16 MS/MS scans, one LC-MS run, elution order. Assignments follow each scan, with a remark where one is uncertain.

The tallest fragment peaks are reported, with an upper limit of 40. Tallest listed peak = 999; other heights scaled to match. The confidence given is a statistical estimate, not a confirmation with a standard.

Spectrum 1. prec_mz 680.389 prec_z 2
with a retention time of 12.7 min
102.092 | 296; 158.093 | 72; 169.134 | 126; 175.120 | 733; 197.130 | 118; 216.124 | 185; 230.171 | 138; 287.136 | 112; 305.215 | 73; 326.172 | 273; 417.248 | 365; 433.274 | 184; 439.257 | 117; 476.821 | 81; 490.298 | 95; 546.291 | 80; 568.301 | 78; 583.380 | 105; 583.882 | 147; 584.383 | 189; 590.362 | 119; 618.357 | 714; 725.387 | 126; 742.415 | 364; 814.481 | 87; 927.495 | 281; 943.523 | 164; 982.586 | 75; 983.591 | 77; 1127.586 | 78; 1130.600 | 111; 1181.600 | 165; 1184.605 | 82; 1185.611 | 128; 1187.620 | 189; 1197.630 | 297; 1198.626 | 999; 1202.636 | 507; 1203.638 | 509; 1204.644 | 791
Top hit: (+304.21)-QGQPVEIER (high, 99%)
Modified residues: a TMTpro tag on the N-terminus | Bond coverage: 6 of 8
Interpreted peaks:
158.093: y1-NH3
175.120: y1
287.136: y2-NH3
305.215: tag ion
326.172: int. PVE
417.248: y3
433.274: b1
439.257: int. PVEI
490.298: b2
546.291: y4
568.301: int. PVEIE
590.362: a3
618.357: b3
725.387: y6-NH3
742.415: y6
814.481: b5
927.495: y8
943.523: b6

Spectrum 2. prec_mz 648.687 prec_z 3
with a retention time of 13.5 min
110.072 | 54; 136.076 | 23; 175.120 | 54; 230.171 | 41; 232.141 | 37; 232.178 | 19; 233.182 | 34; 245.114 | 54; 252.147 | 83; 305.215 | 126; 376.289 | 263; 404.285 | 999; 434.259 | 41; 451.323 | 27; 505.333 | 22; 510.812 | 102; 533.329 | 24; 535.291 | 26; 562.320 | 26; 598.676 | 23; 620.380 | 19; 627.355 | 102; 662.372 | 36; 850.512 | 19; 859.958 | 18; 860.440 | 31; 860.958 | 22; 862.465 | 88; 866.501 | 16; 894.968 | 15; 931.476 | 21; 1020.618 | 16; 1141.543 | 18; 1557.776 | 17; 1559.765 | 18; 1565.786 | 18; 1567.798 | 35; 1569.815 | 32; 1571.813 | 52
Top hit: (+304.21)-EVEM(+15.99)DAVGK(+304.21)EGR (fairly high, 90%)
Modified residues: a TMTpro tag on the N-terminus, oxidation on M4 and a TMTpro tag on K9 | Bond coverage: 7 of 11 | Taxon: Mus musculus
Interpreted peaks:
175.120: y1
232.141: y2
305.215: tag ion
434.259: b1
505.333: a2
510.812: y7²⁺
533.329: b2
627.355: precursor-CH4SO³⁺
662.372: b3
850.512: y5
860.440: b5-CH4SO
931.476: b6-CH4SO
1020.618: y7

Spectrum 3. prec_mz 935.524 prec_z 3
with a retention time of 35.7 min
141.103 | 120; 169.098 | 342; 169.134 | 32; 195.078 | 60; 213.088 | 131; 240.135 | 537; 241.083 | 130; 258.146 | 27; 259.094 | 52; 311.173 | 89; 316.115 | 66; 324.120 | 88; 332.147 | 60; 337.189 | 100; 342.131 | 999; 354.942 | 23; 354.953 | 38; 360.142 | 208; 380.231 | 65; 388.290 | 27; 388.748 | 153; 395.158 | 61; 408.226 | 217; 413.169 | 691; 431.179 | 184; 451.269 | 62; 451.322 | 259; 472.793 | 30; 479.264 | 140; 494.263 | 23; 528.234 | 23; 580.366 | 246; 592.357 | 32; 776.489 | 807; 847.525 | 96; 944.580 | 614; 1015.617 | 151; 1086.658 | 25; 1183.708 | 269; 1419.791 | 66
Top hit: (+42.01)-SETAPAASSTLVPAPVEK(+304.21)PSSK(+304.21) (low, 60%); else something else (low, 40%)
Interpreted peaks:
240.135: int. APA
241.083: b2-H2O
259.094: b2
311.173: int. APAA
332.147: a3
342.131: b3-H2O
360.142: b3
413.169: b4-H2O
431.179: b4
451.322: y1
494.263: int. PAPVE
528.234: b5
1015.617: y14-H2O²⁺

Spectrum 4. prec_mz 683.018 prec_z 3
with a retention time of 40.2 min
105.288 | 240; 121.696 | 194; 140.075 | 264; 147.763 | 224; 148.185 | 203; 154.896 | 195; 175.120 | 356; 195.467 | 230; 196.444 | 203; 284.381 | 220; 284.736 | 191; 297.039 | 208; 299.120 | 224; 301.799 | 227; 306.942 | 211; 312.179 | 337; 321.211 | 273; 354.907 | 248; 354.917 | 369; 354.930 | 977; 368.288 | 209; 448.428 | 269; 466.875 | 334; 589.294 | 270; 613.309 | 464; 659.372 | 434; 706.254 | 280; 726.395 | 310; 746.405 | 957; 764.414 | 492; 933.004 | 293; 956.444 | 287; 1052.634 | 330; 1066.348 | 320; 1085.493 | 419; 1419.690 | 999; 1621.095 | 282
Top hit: (+304.21)-DGLSSVVEDDLATEHR (fairly high, 90%)
Modified residues: a TMTpro tag on the N-terminus | Bond coverage: 7 of 15 | Taxon: Mus musculus
Interpreted peaks:
175.120: y1
312.179: y2
613.309: y5
659.372: b4-H2O
726.395: y6
746.405: b5-H2O
764.414: b5
956.444: y8
1085.493: y9

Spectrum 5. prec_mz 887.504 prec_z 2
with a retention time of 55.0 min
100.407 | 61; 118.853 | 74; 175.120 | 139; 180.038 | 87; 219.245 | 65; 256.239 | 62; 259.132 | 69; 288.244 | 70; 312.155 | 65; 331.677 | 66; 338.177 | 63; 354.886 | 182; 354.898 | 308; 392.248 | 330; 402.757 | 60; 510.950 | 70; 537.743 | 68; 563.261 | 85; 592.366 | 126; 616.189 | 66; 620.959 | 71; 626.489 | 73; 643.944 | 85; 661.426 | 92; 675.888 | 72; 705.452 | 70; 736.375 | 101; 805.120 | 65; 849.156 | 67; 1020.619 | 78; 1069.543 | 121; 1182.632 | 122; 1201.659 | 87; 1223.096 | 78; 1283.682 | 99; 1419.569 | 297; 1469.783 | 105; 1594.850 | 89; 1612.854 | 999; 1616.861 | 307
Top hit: (+304.21)-SVTIFSVGVYGANR (fairly high, 90%)
Modified residues: a TMTpro tag on the N-terminus | Bond coverage: 6 of 13 | Taxon: Mus musculus
Interpreted peaks:
175.120: y1
392.248: b1
563.261: y5-NH3
592.366: b3
705.452: b4
736.375: y7
1020.619: b7-H2O
1069.543: y10
1182.632: y11
1283.682: y12

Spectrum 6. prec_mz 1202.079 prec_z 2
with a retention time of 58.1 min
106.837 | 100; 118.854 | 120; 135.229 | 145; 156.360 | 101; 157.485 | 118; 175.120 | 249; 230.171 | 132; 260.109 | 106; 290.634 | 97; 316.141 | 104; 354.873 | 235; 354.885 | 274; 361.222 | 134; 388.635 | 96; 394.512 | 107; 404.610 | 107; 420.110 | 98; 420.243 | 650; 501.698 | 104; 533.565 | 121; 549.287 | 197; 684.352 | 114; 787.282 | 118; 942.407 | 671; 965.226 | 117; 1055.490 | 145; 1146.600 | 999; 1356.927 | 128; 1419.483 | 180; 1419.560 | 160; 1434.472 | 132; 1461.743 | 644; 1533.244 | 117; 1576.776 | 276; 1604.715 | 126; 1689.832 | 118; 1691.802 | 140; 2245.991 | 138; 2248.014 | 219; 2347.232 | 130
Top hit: (+304.21)-DEYDDLSDLNAVQMESVR (high, 99%)
Modified residues: a TMTpro tag on the N-terminus | Bond coverage: 9 of 17 | Taxon: Mus musculus
Interpreted peaks:
175.120: y1
260.109: int. QM
361.222: y3
420.243: b1
549.287: b2
684.352: a3
942.407: b5
1055.490: b6
1146.600: y10
1461.743: y13
1576.776: y14
1691.802: y15

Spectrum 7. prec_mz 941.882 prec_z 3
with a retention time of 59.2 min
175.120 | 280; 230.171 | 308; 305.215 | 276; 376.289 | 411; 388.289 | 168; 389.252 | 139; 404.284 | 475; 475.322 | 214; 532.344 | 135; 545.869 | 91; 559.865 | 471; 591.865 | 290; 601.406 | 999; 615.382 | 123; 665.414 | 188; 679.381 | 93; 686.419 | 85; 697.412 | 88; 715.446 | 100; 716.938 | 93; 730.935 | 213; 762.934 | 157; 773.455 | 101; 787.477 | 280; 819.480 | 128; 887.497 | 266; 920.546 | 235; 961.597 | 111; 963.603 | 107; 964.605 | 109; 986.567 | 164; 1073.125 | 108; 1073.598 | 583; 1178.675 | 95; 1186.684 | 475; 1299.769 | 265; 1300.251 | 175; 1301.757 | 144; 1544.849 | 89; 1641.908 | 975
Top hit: (+304.21)-VAGM(+15.99)AK(+304.21)PNMIISVNGDLVTIR (high, 99%)
Modified residues: a TMTpro tag on the N-terminus, oxidation on M4 and a TMTpro tag on K6 | Bond coverage: 16 of 20 | Taxon: Mus musculus
Interpreted peaks:
175.120: y1
305.215: tag ion
376.289: a1
389.252: y3
404.284: b1
475.322: b2
532.344: b3
591.865: b6²⁺
601.406: y5
615.382: b4-CH4SO
679.381: b4
686.419: b5-CH4SO
697.412: b8²⁺
715.446: int. AK(+304.21)PN
762.934: b9²⁺
773.455: y7
819.480: b10²⁺
887.497: y8
920.546: precursor-CH4SO³⁺
986.567: y9
1073.125: y17²⁺
1073.598: y10
1186.684: y11
1299.769: y12
1544.849: y14
1641.908: y15

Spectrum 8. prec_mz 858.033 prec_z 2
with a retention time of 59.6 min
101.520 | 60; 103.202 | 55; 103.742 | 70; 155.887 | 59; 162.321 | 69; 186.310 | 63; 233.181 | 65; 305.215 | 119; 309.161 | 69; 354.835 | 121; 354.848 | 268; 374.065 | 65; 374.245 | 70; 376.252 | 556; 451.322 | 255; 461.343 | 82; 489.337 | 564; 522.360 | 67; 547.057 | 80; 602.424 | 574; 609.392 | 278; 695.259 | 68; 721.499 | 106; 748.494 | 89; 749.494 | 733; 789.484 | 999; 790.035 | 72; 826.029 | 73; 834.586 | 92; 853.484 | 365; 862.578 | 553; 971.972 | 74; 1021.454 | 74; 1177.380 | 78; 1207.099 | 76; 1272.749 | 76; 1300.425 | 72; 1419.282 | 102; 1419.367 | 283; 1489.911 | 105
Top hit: (+304.21)-AILFLPM(+15.99)SAK(+304.21) (high, 99%)
Modified residues: a TMTpro tag on the N-terminus, oxidation on M7 and a TMTpro tag on K10 | Bond coverage: 8 of 9 | Taxon: Mus musculus
Interpreted peaks:
305.215: tag ion
374.245: int. ILF
376.252: b1
451.322: y1
461.343: a2
489.337: b2
522.360: y2
602.424: b3
609.392: y3
721.499: a4
749.494: b4
789.484: y5-CH4SO
826.029: precursor-CH4SO²⁺
834.586: a5
853.484: y5
862.578: b5

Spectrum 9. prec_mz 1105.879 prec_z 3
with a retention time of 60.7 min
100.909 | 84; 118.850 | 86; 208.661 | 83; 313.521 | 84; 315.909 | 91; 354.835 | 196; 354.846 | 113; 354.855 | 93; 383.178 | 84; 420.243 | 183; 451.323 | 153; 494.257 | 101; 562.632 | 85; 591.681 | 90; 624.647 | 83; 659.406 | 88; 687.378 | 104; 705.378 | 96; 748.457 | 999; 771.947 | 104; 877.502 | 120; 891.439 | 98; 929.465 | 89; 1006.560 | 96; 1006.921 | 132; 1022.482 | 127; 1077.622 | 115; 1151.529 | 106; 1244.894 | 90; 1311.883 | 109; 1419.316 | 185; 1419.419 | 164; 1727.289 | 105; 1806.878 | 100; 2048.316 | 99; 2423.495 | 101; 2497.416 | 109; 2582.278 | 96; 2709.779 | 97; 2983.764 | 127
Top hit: (+304.21)-DPSTGEMEEESTDENGLLSLEPAEK(+304.21) (fairly high, 90%)
Modified residues: a TMTpro tag on the N-terminus and a TMTpro tag on K25 | Bond coverage: 9 of 24 | Taxon: Mus musculus
Interpreted peaks:
420.243: b1
451.323: y1
705.378: b4
748.457: y4
877.502: y5
891.439: b6
1022.482: b7
1077.622: y7
1151.529: b8

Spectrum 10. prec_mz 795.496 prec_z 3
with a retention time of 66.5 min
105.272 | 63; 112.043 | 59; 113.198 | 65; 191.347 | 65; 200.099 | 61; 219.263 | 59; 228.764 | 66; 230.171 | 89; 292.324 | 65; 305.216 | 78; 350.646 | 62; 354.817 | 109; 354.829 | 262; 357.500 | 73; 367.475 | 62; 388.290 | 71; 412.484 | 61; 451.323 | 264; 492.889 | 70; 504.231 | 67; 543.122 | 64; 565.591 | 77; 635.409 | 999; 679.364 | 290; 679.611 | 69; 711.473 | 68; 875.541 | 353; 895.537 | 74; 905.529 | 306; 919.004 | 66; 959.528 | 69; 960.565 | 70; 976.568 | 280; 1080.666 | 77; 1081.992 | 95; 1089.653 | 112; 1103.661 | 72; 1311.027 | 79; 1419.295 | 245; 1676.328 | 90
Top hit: (+304.21)-TGESILALLK(+304.21)DPSK(+304.21) (fairly high, 90%)
Modified residues: a TMTpro tag on the N-terminus, a TMTpro tag on K10 and a TMTpro tag on K14 | Bond coverage: 6 of 13 | Taxon: Mus musculus
Interpreted peaks:
305.216: tag ion
451.323: y1
635.409: y3
679.364: b4
875.541: b11²⁺
905.529: b6
976.568: b7
1089.653: b8

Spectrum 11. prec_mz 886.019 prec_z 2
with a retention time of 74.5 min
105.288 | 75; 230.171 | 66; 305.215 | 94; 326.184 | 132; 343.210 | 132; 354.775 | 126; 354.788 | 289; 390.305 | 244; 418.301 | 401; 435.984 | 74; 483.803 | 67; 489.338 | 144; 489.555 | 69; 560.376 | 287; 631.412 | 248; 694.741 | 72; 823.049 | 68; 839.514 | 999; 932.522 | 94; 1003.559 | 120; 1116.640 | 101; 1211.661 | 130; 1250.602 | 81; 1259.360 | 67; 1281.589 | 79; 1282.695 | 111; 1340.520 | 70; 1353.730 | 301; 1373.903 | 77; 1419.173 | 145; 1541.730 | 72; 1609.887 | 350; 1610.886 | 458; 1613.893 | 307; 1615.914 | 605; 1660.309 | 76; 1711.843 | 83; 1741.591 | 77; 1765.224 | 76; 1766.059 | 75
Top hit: (+304.21)-LAAAWDALIAQPAR (high, 99%)
Modified residues: a TMTpro tag on the N-terminus | Bond coverage: 8 of 13 | Taxon: Mus musculus
Interpreted peaks:
305.215: tag ion
326.184: y3-NH3
343.210: y3
390.305: a1
418.301: b1
489.338: b2
560.376: b3
631.412: b4
839.514: y8
932.522: b6
1003.559: b7
1116.640: b8
1211.661: y11
1282.695: y12
1353.730: y13

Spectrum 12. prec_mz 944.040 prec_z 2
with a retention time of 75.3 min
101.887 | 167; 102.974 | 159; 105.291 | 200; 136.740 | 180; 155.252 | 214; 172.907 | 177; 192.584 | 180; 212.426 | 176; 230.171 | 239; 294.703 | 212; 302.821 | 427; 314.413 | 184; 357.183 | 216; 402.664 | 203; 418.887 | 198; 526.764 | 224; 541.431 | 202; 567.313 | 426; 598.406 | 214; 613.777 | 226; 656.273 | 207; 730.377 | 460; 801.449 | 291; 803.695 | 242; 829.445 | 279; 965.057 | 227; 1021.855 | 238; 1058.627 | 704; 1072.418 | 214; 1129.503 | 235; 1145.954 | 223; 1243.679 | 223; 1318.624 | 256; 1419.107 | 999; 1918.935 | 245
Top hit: (+304.21)-FDYVPSFLYK(+304.21) (fairly high, 90%)
Modified residues: a TMTpro tag on the N-terminus and a TMTpro tag on K10 | Bond coverage: 3 of 9 | Taxon: Mus musculus
Interpreted peaks:
567.313: b2
730.377: b3
801.449: a4
829.445: b4
1058.627: y6

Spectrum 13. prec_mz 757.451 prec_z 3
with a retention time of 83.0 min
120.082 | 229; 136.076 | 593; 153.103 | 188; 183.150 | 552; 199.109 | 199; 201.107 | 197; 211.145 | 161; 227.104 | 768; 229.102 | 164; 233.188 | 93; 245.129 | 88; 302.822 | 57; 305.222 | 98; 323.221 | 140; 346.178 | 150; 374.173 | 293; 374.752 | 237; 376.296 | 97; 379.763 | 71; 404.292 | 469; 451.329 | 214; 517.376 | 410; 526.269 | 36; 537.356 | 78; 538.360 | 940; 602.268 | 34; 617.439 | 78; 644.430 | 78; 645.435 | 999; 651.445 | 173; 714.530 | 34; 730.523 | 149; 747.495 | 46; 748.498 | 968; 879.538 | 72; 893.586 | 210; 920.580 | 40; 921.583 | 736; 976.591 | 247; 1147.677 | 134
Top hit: (+304.21)-VIQLYPEFPMPISK(+304.21) (high, 99%)
Modified residues: a TMTpro tag on the N-terminus and a TMTpro tag on K14 | Bond coverage: 11 of 13 | Taxon: Mus musculus
Interpreted peaks:
120.082: imm(F)
136.076: imm(Y)
183.150: int. PI-CO
199.109: int. PE-CO
201.107: int. PM-CO
211.145: int. PI
227.104: int. PE
229.102: int. PM
245.129: int. FP
374.173: int. PEF
374.752: y4²⁺
376.296: a1
404.292: b1
451.329: y1
517.376: b2
538.360: y2
602.268: int. PEFPM
617.439: a3
645.435: b3
651.445: y3
748.498: y4
879.538: y5
893.586: a5
921.583: b5
976.591: y6
1147.677: b7

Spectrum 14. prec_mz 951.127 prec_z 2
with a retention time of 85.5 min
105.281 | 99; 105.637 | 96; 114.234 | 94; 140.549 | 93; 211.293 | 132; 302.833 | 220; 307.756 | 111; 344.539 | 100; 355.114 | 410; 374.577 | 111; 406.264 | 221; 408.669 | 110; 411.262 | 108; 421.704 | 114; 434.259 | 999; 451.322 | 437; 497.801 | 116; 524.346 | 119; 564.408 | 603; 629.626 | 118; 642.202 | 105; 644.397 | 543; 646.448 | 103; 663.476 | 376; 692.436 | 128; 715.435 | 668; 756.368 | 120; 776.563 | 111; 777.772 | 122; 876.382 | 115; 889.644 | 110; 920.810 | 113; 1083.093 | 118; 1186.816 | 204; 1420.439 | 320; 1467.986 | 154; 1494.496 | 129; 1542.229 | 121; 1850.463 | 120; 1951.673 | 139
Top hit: (+304.21)-EPLAPSLLLVLK(+304.21) (high, 99%)
Modified residues: a TMTpro tag on the N-terminus and a TMTpro tag on K12 | Bond coverage: 8 of 11 | Taxon: Mus musculus
Interpreted peaks:
406.264: a1
411.262: int. PSLL
434.259: b1
451.322: y1
524.346: int. PSLLL
564.408: y2
644.397: b3
646.448: y3-NH3
663.476: y3
715.435: b4
776.563: y4
889.644: y5
1186.816: y8
1467.986: y11

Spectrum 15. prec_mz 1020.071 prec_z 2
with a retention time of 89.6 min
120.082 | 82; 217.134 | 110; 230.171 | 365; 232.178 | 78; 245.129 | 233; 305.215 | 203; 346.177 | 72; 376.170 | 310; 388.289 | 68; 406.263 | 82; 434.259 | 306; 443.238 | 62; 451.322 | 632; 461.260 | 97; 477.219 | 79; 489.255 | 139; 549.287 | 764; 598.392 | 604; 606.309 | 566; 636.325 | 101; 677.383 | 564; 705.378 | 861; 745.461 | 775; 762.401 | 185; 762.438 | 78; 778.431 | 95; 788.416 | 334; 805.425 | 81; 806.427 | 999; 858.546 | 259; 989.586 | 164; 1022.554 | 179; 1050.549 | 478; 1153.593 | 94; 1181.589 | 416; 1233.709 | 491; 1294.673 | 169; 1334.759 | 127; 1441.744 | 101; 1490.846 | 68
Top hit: (+304.21)-EDGVTPFMIFFK(+304.21) (high, 99%)
Modified residues: a TMTpro tag on the N-terminus and a TMTpro tag on K12 | Bond coverage: 10 of 11 | Taxon: Mus musculus
Interpreted peaks:
120.082: imm(F)
217.134: int. PF-CO
245.129: int. PF
305.215: tag ion
346.177: int. TPF
376.170: int. PFM
406.263: a1
434.259: b1
451.322: y1
477.219: int. TPFM
489.255: int. PFMI
549.287: b2
598.392: y2
606.309: b3
636.325: int. PFMIF
677.383: a4
705.378: b4
745.461: y3
778.431: a5
788.416: b5-H2O
806.427: b5
858.546: y4
989.586: y5
1022.554: a7
1050.549: b7
1153.593: a8
1181.589: b8
1233.709: y7
1294.673: b9
1334.759: y8
1441.744: b10
1490.846: y10

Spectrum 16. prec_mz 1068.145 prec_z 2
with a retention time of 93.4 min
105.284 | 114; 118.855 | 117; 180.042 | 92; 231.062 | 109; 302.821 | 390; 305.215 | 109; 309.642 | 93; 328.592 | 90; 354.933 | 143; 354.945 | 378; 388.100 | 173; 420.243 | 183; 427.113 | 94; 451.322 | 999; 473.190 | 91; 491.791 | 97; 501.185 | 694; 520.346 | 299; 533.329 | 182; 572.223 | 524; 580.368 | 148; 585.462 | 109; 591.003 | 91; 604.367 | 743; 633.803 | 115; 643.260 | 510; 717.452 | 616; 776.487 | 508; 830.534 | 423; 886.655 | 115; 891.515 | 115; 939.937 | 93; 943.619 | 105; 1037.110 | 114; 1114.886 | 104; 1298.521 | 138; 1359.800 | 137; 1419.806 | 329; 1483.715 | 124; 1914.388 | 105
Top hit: (+304.21)-DLAILLGMLDPVEK(+304.21) (high, 99%)
Modified residues: a TMTpro tag on the N-terminus and a TMTpro tag on K14 | Bond coverage: 10 of 13 | Taxon: Mus musculus
Interpreted peaks:
305.215: tag ion
420.243: b1
451.322: y1
533.329: b2
580.368: y2
604.367: b3
717.452: b4
776.487: y4
830.534: b5
891.515: y5
943.619: b6
1359.800: b10

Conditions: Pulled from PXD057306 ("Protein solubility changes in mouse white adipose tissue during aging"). The sample was obtained from Mus musculus. Tissue fractions run on short SDS gels, in-gel trypsin digestion, 18-plex TMT labeling, pooling, basic pH reverse phase fractionation; nano C18 90 min gradient, Q Exactive HF data-dependent HCD MS/MS. Sample conditions: run type: fraction series; material: white adipose tissue; fraction: basic pH reverse phase fraction 12. The proteins underwent trypsin digestion. Instrument and fragmentation method: Q Exactive HF, HCD.